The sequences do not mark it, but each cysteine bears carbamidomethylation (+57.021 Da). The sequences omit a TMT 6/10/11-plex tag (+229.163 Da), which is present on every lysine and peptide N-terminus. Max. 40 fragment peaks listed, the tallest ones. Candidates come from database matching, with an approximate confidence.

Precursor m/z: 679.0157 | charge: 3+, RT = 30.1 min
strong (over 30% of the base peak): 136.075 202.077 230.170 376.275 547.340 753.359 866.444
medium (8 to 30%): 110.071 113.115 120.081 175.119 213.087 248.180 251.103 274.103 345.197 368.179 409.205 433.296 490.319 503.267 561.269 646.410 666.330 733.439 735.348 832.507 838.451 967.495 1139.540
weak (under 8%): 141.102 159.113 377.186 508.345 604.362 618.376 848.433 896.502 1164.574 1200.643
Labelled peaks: Imm-Y (136.075) | cleaved tag (230.170) | internal YS (251.103) | internal TGD (274.103) | b1 (345.197) | y1 (376.275) | y2 (490.319) | b3 (503.267) | y3 (547.340) | y4 (646.410) | b4 (666.330) | y5 (733.439) | b5-18 (735.348) | b5 (753.359) | a6 (838.451) | b6-18 (848.433) | b6 (866.444) | y6 (896.502) | b7 (967.495) | b9 (1139.540)
Best hit: N[+0.9840]GTYSLTGDYSVGNK (prob. 0.99)
Formula: C83[13C]8H141N19[15N]2O31 | Theoretical neutral mass: 2034.0311 Da | From protein: ABC transporter permease (EU348_05150, A0A411DJR0) | Position in protein: 127-141 | Order taken from the database: G2-T3, G8-D9

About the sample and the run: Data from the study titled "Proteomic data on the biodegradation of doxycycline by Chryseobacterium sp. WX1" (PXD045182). The sample was sourced from Chryseobacterium sp. P567. Recorded for this sample: strain: WX1; material: cells; time: 24 h; medium: doxycycline degradation medium. The peptides come from proteins digested with trypsin. Data were collected with HCD fragmentation on Orbitrap Exploris 480.